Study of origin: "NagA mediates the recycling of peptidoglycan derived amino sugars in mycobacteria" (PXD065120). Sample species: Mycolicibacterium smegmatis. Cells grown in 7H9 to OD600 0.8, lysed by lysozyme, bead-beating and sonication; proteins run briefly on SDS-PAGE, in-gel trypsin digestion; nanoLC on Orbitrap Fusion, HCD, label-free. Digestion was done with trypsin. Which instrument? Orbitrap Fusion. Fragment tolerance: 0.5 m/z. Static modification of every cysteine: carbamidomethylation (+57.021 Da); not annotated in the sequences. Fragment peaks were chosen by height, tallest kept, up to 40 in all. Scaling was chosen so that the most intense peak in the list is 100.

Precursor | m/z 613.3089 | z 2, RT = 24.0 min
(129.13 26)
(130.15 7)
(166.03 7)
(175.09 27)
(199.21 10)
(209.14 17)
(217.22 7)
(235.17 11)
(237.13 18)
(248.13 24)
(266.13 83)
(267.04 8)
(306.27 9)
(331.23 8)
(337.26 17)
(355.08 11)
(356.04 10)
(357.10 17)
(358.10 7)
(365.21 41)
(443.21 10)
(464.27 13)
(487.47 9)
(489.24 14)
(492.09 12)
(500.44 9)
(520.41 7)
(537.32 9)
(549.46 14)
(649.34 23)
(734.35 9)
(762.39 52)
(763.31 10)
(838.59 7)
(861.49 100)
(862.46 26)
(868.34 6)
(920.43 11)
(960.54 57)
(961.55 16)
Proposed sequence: GAHVVLCGAGER
Probability correct: 0.99
Also possible: none
Mods: only the fixed ones
Elemental formula: C50H84N18O16S
Calculated mass: 1224.6033 Da
Annotated peaks: 129.13 b2; 175.09 y1; 248.13 b3-H2O; 266.13 b3; 337.26 a4; 365.21 b4; 464.27 b5; 489.24 y5; 649.34 y6; 762.39 y7; 763.31 y7 iso1; 861.49 y8; 862.46 y8 iso1; 960.54 y9; 961.55 y9 iso1